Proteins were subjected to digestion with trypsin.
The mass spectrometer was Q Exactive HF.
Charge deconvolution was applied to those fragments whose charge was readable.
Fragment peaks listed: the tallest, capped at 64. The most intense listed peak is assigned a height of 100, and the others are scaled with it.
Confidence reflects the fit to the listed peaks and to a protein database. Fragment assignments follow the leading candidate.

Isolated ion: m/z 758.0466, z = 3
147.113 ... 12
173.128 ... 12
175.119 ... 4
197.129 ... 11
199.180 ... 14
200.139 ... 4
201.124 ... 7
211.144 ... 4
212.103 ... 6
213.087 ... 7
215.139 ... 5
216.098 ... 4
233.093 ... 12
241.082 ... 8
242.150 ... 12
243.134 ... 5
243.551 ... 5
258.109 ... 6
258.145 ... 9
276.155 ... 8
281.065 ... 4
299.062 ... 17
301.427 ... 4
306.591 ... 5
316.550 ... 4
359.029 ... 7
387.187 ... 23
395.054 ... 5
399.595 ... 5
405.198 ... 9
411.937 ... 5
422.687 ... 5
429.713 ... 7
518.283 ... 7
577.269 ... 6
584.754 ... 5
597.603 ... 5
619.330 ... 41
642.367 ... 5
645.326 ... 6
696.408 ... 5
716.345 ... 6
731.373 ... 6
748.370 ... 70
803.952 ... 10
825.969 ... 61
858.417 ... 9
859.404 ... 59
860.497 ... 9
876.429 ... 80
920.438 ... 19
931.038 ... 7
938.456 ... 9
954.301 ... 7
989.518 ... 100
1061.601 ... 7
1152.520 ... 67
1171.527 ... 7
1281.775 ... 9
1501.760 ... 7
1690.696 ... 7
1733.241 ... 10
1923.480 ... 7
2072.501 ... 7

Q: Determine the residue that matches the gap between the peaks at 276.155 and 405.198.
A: Spacing 129.043 -> glutamate (E), residue mass 129.043.

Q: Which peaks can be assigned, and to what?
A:
- y1, 147.113
- y2, 276.155
- y3, 405.198
- y4, 518.283
- y5, 619.330
- y6, 748.370
- y7, 876.429
- y8, 989.518
- b8, 920.438
- y2-H2O, 258.145
- y3-H2O, 387.187
- y7-H2O, 858.417
- y7-NH3, 859.404
- y7-H2O++, 429.713
- b6-NH3, 645.326
- b10-H2O, 1152.520
- int(SL-CO), 173.128
- int(IT-H2O), 197.129
- int(SL), 201.124
- int(IT), 215.139
- int(TN), 216.098
- int(IQ), 242.150
- int(IE), 243.134
- int(QE), 258.109

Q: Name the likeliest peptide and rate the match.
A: IGITNYEEYSLIQETIEEK
Confidence: 0.99
Competing matches: none close

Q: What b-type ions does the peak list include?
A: b8.

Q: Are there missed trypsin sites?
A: There are none.

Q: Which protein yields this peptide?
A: Talin-2 (Tln2, Q71LX4), residues 121 to 139.